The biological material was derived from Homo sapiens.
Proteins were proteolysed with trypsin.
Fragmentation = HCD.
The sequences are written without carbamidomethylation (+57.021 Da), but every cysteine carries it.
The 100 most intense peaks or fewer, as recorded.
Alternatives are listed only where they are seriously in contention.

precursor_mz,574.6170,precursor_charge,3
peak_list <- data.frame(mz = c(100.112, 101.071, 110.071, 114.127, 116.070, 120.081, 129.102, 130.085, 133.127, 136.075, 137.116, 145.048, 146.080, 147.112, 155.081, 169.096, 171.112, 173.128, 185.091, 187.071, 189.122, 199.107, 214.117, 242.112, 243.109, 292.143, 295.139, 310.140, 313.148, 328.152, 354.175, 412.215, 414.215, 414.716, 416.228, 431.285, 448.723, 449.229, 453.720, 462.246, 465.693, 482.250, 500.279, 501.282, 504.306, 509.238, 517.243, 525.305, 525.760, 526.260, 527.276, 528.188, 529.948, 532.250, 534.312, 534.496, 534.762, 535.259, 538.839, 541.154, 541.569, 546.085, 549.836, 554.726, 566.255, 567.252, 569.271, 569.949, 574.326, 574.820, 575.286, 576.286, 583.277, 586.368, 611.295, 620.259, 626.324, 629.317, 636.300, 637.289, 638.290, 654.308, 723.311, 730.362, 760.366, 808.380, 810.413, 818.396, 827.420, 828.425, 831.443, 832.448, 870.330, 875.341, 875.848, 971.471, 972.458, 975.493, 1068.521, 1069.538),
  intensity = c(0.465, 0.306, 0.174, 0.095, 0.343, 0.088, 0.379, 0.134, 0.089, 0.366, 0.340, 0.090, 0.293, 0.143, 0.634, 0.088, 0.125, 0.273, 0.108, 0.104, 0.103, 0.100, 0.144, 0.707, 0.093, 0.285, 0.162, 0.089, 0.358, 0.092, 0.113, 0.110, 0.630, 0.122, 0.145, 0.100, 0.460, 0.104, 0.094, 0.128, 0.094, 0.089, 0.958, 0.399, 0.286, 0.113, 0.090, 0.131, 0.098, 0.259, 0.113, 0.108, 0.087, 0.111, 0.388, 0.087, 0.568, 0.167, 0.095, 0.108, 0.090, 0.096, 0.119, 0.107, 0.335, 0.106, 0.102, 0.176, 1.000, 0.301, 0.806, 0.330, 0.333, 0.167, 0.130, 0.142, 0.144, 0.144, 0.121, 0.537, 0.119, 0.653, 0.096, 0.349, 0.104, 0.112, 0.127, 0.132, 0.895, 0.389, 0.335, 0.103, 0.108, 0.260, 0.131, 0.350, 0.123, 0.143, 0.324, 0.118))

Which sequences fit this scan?
PSQVNGAPGSPTEPAGQK
Confidence in the match: 0.99

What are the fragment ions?
y1 147.112
y5 500.279
y6 629.317
y7 730.362
y8 827.420
y8++ 414.215
y10 971.471
y11 1068.521
y11++ 534.762
b2 185.091
b3 313.148
b4 412.215
b5 526.260
b6 583.277
b7 654.308
b9 808.380
y1-H2O 129.102
y1-NH3 130.085
y9-H2O++ 448.723
y11-H2O++ 525.760
y16-H2O++ 760.366
b3-H2O 295.139
b5-NH3 509.238
b6-NH3 566.255
b7-H2O 636.300
b7-NH3 637.289
a7 626.324
PG internal 155.081
AP internal 169.096
PT-CO internal 171.112
PT internal 199.107
VN internal 214.117
PGS internal 242.112
PAGQ internal 354.175
immonium Q 101.071
y8++ isotope 414.716
y9-H2O++ isotope 449.229
y5 isotope 501.282
y11++ isotope 535.259
b7-NH3 isotope 638.290
y8 isotope 828.425